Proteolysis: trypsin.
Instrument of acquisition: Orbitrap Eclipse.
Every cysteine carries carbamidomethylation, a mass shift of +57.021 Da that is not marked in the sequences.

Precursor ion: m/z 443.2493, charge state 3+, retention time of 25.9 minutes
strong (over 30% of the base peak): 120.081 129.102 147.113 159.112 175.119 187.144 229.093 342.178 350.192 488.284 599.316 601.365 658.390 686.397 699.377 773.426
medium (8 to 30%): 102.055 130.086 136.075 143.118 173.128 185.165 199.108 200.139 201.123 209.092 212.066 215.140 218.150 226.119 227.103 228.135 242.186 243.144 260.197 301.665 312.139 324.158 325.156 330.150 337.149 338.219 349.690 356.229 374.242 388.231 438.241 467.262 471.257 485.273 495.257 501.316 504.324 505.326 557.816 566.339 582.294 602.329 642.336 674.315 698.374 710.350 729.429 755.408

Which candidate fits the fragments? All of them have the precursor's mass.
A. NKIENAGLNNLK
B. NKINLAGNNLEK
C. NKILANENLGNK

NKIENAGLNNLK, candidate A. The matched b and y ions number 11 for A, 3 for B and 3 for C.

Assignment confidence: 99%
Fragment assignments: 147.113 is y1; 260.197 is y2; 374.242 is y3; 488.284 is y4; 601.365 is y5; 658.390 is y6; 729.429 is y7; 243.144 is b2; 356.229 is b3; 485.273 is b4; 599.316 is b5; 129.102 is y1-H2O; 130.086 is y1-NH3; 242.186 is y2-H2O; 471.257 is y4-NH3; 226.119 is b2-NH3; 338.219 is b3-H2O; 467.262 is b4-H2O; 582.294 is b5-NH3; 710.350 is b7-NH3; 342.178 is int(LNN); 102.055 is imm. E